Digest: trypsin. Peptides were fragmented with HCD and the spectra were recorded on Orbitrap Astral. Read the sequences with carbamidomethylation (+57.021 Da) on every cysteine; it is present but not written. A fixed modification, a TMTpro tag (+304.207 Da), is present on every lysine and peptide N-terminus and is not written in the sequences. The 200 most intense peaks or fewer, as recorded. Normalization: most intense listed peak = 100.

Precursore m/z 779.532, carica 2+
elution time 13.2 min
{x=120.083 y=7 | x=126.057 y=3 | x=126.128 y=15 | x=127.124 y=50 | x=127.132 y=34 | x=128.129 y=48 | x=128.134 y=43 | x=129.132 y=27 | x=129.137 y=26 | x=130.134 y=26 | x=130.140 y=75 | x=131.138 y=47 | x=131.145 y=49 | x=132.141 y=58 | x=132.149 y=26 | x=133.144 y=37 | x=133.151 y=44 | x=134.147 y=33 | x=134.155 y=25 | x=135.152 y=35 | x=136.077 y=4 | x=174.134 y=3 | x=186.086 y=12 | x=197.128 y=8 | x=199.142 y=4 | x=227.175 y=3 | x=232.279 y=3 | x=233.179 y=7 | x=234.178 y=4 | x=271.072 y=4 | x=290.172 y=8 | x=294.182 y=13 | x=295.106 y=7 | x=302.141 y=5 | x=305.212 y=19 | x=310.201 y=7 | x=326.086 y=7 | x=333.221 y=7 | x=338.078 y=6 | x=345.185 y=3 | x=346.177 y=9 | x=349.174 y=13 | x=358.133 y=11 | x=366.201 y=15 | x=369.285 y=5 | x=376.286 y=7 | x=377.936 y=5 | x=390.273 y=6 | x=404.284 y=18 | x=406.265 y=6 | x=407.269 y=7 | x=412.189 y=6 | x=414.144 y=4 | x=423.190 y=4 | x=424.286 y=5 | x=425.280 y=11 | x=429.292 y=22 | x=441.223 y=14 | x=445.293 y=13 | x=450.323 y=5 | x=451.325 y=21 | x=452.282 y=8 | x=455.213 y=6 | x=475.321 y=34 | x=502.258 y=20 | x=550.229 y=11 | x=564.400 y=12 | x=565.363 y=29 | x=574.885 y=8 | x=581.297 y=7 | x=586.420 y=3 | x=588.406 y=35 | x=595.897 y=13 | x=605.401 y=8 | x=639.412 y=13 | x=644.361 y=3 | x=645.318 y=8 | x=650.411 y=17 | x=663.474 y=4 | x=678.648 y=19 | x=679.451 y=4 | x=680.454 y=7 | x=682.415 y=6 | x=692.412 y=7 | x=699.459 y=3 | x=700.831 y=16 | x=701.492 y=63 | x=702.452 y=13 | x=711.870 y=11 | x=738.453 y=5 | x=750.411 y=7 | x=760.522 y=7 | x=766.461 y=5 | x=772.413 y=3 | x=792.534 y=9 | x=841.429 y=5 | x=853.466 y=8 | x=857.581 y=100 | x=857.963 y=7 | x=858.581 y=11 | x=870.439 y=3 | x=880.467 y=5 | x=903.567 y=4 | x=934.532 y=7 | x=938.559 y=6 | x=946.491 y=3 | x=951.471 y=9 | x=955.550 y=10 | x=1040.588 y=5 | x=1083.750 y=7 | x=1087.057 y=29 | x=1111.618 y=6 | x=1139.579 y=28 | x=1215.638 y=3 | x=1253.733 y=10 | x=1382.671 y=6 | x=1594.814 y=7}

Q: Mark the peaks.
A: y1 = 451.325 | y2 = 564.400 | y3 = 663.474 | y4 = 760.522 | y5 = 857.581 | y5(2+) = 429.292 | y7 = 1083.750 | b1 = 404.284 | b2 = 475.321 | b3 = 588.406 | b4 = 701.492 | a1 = 376.286 | int(PPV) = 294.182 | int(LPPV) = 407.269 | tag reporter = 126.128 | tag reporter = 127.124 | tag reporter = 127.132 | tag reporter = 128.129 | tag reporter = 128.134 | tag reporter = 129.132 | tag reporter = 129.137 | tag reporter = 130.134 | tag reporter = 130.140 | tag reporter = 131.138 | tag reporter = 131.145 | tag reporter = 132.141 | tag reporter = 132.149 | tag reporter = 133.144 | tag reporter = 133.151 | tag reporter = 134.147 | tag reporter = 134.155 | tag reporter = 135.152 | y5 13C = 858.581

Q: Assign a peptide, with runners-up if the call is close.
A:
* VALLPPVLK (confidence 0.99)

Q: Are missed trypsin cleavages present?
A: None were missed.

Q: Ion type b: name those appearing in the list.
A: b1, b2, b3 and b4.

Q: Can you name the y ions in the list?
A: y1, y2, y3, y4, y5 and y7.